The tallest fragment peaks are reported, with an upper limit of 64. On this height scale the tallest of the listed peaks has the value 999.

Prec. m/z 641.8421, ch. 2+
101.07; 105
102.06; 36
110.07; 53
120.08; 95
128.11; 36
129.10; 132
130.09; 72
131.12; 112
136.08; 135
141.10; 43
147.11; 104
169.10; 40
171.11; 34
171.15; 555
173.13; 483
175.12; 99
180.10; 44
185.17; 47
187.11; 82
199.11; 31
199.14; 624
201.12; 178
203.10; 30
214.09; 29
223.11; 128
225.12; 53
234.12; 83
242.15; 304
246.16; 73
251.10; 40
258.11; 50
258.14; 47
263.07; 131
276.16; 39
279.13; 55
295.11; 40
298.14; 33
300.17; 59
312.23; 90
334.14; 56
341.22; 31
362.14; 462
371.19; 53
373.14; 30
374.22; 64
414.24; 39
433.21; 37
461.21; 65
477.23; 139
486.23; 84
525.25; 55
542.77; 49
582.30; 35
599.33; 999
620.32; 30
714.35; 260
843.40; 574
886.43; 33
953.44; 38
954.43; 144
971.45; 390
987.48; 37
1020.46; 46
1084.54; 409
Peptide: VVLQQ(+0.98)DPQQAR (confidence 99%)
Intensity explained: 60%
Bonds covered: 8 of 10
Species: Homo sapiens
Neutral mass: 1281.670 Da
Order not shown by the fragments: P7-Q8
Peak identities: 101.07 immonium Q | 171.15 a2+ | 175.12 y1+ | 199.14 b2+ | 242.15 internal LQ | 246.16 y2+ | 258.11 internal QQ(+0.98) | 300.17 y5++ | 312.23 b3+ | 341.22 internal VLQ | 371.19 internal LQQ(+0.98) | 373.14 internal QQ(+0.98)D | 374.22 y3+ | 477.23 y8-H2O++ | 542.77 y9++ | 582.30 y5-NH3+ | 599.33 y5+ | 714.35 y6+ | 843.40 y7+ | 953.44 y8-H2O+ | 954.43 y8-NH3+ | 971.45 y8+ | 1084.54 y9+

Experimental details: Organism: Homo sapiens. Experimental condition: material: saliva; clinical group: healthy; fraction: 4. Digestion: trypsin. Fragmentation used: HCD.